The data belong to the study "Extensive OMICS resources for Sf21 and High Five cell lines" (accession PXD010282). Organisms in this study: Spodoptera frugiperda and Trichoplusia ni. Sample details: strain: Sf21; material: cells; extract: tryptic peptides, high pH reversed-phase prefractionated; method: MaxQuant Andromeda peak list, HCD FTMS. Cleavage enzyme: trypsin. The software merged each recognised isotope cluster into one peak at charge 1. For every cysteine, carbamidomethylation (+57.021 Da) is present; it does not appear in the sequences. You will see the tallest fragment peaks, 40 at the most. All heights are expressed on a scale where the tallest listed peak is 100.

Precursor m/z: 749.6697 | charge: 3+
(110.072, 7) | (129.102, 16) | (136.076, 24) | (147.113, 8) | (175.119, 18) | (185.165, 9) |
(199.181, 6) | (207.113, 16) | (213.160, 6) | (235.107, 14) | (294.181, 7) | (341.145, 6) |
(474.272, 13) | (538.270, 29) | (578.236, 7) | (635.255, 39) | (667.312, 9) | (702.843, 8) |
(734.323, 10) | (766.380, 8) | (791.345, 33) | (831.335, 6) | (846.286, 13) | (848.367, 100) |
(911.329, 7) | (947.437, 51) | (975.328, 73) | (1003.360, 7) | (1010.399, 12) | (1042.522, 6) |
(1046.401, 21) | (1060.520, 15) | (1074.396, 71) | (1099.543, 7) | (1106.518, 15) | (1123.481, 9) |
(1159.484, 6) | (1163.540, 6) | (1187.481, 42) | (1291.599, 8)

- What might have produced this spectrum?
  AM(+15.99)AHCGSDEVLIVGGVGCNER [almost certain]

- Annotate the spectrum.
  * 175.119 = y1
* 578.236 = y4
* 635.255 = y5
* 734.323 = y6
* 791.345 = y7
* 848.367 = y8
* 947.437 = y9
* 1060.520 = y10
* 846.286 = b8
* 975.328 = b9
* 1074.396 = b10
* 1187.481 = b11
* 831.335 = y8-NH3
* 911.329 = b9-CH4SO
* 1010.399 = b10-CH4SO
* 1123.481 = b11-CH4SO
* 1046.401 = a10
* 1159.484 = a11
* 185.165 = internal VL-CO
* 213.160 = internal VL
* 110.072 = imm. H

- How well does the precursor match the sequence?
  Referenced to the computed m/z of 749.6699, the error is -0.2 ppm.

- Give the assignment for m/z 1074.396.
  The m/z 1074.396 peak is b10, meaning the first 10 residues (AMAHCGSDEV), charge 1+.

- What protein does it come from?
  N(6)-L-threonylcarbamoyladenine synthase (SFRICE_000889, A0A2H1VA26, Spodoptera frugiperda), residues 246 to 266; it is shared, with other genes numbering 1.